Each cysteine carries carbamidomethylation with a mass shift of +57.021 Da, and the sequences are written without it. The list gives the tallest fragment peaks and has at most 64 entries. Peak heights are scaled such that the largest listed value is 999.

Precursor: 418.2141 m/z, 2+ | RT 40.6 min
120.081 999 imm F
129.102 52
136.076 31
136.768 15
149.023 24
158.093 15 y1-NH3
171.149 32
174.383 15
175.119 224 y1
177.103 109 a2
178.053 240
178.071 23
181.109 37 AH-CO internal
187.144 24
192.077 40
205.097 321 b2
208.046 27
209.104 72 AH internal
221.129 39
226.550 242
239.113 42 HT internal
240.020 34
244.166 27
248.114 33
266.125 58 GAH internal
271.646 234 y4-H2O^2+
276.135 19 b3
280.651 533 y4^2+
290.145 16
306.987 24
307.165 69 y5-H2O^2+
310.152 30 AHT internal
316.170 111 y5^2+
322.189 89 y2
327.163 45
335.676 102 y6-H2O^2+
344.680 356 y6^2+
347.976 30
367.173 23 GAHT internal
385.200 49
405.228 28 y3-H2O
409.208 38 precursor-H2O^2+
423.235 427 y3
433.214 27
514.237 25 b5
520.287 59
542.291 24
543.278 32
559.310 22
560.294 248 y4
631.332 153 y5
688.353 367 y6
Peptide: FGAHTFR
Confidence: 99%
Molecular formula: C39H54N12O9; Calculated mass: 834.4137 Da; Precursor mass error: -0.0 ppm; Explained intensity: 79%; Neutral mass: 834.414 Da; Peptide ends: one end was not made by the enzyme; Order taken from the database: none

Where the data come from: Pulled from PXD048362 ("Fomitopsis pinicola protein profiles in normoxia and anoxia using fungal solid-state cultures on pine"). The sample originates from Fomitopsis pinicola. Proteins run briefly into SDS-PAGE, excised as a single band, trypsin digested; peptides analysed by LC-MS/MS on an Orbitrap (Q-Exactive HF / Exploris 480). Digestion: trypsin. Note that the instrument was Orbitrap Exploris 480.